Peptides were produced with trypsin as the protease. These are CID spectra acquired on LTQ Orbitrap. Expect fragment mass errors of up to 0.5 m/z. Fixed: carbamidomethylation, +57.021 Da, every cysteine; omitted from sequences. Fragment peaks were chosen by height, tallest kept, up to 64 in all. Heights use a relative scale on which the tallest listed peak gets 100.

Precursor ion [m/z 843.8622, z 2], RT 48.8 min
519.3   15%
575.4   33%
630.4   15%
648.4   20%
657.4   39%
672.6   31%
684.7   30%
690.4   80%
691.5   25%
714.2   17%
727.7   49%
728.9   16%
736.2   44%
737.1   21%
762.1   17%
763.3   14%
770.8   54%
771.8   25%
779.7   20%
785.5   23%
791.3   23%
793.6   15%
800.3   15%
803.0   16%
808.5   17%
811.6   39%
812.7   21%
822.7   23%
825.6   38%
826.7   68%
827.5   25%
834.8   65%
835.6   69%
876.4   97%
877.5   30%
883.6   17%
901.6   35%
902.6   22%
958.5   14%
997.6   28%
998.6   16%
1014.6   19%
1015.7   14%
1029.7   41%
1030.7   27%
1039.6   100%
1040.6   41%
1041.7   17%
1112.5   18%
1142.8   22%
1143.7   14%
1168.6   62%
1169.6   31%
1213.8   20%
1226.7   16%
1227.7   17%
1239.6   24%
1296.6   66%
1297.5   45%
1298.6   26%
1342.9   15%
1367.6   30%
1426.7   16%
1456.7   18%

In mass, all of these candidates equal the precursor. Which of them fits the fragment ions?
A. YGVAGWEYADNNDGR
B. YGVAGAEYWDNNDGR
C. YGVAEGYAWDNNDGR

Choice B (YGVAGAEYWDNNDGR).

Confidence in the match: secure
Ions assigned: 575.4 -> y_5, 690.4 -> y_6, 876.4 -> y_7, 1039.6 -> y_8, 1168.6 -> y_9, 1239.6 -> y_10, 1296.6 -> y_11, 1367.6 -> y_12, 684.7 -> y_12^2, 519.3 -> b_6, 648.4 -> b_7, 811.6 -> b_8, 997.6 -> b_9, 1112.5 -> b_10, 1226.7 -> b_11, 630.4 -> b_7-H2O, 793.6 -> b_8-H2O, 834.8 -> prec-H2O^2, 691.5 -> y_6+i, 812.7 -> b_8+i, 877.5 -> y_7+i, 998.6 -> b_9+i, 1040.6 -> y_8+i, 1169.6 -> y_9+i, 1297.5 -> y_11+i